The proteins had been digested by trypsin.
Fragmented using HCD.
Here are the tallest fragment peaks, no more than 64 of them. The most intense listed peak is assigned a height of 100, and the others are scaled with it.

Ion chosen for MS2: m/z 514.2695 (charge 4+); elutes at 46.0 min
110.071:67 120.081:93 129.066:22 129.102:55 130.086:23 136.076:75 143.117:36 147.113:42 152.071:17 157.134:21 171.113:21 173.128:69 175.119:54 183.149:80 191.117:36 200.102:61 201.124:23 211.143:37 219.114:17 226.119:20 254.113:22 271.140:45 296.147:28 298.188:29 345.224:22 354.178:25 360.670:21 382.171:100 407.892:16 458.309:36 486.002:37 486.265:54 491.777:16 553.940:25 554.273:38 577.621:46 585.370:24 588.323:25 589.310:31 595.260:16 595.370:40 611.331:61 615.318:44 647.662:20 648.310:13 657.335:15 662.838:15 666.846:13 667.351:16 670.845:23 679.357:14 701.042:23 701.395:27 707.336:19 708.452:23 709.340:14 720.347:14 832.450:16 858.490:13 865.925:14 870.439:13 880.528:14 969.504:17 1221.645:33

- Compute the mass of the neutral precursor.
  2053.049 Da, where the mass equals 4 times (m/z − 1.00728).

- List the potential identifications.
  IPLAN(deam)GHEPDETALHLAVR, probability 0.90

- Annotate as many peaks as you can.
  110.071 [imm. H], 175.119 [y1], 183.149 [a2], 211.143 [b2], 298.188 [y5++], 345.224 [y3], 407.892 [y11+++], 458.309 [y4], 486.002 [y18++++], 553.940 [y15+++], 554.273 [y15+++ isotope], 577.621 [y16+++], 595.370 [y5], 611.331 [y11++], 615.318 [y17+++], 647.662 [y18+++], 666.846 [y12-H2O++], 667.351 [y12-NH3++], 708.452 [y6], 865.925 [y16++], 880.528 [y8], 1221.645 [y11]